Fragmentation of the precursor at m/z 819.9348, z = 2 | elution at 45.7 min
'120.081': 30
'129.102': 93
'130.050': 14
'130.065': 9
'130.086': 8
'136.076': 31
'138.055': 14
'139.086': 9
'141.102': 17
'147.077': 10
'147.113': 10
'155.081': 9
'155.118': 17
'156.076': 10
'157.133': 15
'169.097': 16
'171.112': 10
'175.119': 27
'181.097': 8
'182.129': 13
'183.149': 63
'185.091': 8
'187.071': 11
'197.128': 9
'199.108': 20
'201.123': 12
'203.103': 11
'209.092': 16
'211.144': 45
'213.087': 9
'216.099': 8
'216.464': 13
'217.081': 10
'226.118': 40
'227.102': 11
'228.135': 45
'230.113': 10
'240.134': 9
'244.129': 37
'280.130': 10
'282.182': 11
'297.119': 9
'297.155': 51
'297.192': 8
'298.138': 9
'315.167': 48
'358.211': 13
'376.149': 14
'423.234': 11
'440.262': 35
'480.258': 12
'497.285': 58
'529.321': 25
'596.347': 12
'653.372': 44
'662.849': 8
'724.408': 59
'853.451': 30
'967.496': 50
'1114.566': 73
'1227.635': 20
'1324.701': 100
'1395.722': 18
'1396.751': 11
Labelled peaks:
- y1, 175.119
- y4, 440.262
- y5, 497.285
- y6, 596.347
- y7, 653.372
- y8, 724.408
- y9, 853.451
- y10, 967.496
- y11, 1114.566
- y12, 1227.635
- y13, 1324.701
- y13(2+), 662.849
- y14, 1395.722
- b2, 244.129
- b3, 315.167
- y4-17, 423.234
- y5-17, 480.258
- b2-18, 226.118
- b2-17, 227.102
- b3-18, 297.155
- b3-17, 298.138
- internal-AP-28, 141.102
- internal-GP, 155.081
- internal-AP, 169.097
- internal-PL-28, 183.149
- internal-PL, 211.144
- internal-AGV, 228.135
- internal-APL, 282.182
- internal-KAP, 297.192
- internal-PLF, 358.211
- F immonium, 120.081
Sequences that fit: {"DKAPLFNEAGVGPPAR": 0.99}
Modified residues: none; Elemental formula: C73H115N21O22; Calculated mass: 1637.8526 Da; Intensity explained: 67%; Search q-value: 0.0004; Measured neutral mass: 1637.855 Da; Order taken from the database: D1-K2, P13-A15

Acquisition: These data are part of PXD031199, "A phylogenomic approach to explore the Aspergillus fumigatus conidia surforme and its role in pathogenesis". Conditions of this sample: material: conidial surface peptides (trypsin shaving); medium: potato dextrose agar. The peptides result from digestion with trypsin. Which instrument? Q Exactive HF.